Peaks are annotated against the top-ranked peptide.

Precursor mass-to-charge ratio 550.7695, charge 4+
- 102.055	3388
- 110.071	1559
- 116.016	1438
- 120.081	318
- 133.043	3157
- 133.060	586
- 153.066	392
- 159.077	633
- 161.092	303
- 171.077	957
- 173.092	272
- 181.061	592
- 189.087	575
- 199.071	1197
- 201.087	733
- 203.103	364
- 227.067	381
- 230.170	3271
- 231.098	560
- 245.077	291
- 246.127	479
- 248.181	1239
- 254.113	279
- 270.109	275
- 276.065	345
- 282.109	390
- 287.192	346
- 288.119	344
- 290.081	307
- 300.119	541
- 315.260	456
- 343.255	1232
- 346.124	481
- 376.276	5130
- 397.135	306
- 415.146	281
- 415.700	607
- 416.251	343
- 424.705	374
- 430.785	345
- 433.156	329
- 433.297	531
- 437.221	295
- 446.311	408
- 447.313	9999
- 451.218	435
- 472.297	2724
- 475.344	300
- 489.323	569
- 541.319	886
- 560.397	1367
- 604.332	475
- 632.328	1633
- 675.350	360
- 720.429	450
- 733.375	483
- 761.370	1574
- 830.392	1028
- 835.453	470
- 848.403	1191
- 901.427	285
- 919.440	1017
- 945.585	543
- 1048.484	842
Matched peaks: y2 (447.31), y1 (376.28), immonium E (102.06), intact tag (230.17), immonium C(cam) (133.04), b2 (472.30), b3 (632.33), b4 (761.37), y3 (560.40), b1 (343.26), b5 (848.40), b5-H2O (830.39), b6 (919.44), internal ST-H2O (171.08), b7 (1048.48), internal AE (201.09), internal SA (159.08), internal ST (189.09), internal TE (231.10), a4 (733.38), internal TED (346.12), a3 (604.33), y5 (835.45), a1 (315.26), y4 (720.43), internal ED-H2O (227.07), internal TE-CO (203.10), internal DC[Carbamidomethyl] (276.07), internal ESA (288.12), internal STED (433.16), internal EC[Carbamidomethyl] (290.08), internal ST-CO (161.09), internal ED (245.08), b6-H2O (901.43), internal ESA-H2O (270.11), internal AE-CO (173.09)
First choice: [TMT6plex]-IEC[Carbamidomethyl]ESAESTEDC[Carbamidomethyl]IAK[TMT6plex]
Match confidence: 99%
Calculated mass: 2199.0441 Da; Matched intensity: 75%; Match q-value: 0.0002; Observed mass: 2199.049 Da

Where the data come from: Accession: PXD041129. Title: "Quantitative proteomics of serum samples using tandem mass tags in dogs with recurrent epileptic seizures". Source organism: Canis lupus. Conditions of this sample: material: serum. Peptides were produced with trypsin as the protease. Acquired on Q Exactive.